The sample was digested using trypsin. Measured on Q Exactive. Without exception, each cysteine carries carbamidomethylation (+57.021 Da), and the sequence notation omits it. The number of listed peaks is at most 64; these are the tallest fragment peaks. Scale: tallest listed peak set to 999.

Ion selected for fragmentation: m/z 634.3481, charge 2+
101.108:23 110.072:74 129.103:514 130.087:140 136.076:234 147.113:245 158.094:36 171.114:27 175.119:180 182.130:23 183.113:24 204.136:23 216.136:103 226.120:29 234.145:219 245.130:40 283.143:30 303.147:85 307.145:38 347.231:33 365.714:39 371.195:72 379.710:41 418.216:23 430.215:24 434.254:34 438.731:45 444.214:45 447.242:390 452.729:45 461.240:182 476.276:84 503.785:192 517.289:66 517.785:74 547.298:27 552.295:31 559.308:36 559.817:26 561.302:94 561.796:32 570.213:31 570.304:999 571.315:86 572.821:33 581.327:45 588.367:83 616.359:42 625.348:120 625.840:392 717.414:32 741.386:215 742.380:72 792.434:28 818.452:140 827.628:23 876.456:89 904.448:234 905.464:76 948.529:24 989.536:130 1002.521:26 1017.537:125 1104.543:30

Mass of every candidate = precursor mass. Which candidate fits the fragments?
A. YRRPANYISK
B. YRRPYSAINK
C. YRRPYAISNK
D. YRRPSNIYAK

Candidate A: YRRPANYISK.

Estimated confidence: 0.99
Annotation:
m/z 129.103: y1-H2O
m/z 625.840: prec-NH3^2+
m/z 147.113: y1
m/z 904.448: b7-NH3
m/z 136.076: immonium Y
m/z 234.145: y2
m/z 741.386: b6-NH3
m/z 461.240: b7^2+
m/z 130.087: y1-NH3
m/z 1017.537: b8-NH3
m/z 625.348: prec-H2O^2+
m/z 216.136: y2-H2O
m/z 561.302: b9^2+
m/z 303.147: b2-NH3
m/z 476.276: b3
m/z 517.785: b8^2+
m/z 371.195: b6-NH3^2+
m/z 452.729: b7-NH3^2+
m/z 379.710: b6^2+
m/z 347.231: y3
m/z 552.295: b9-H2O^2+
m/z 283.143: internal PAN
m/z 792.434: y7
m/z 948.529: y8
m/z 101.108: immonium K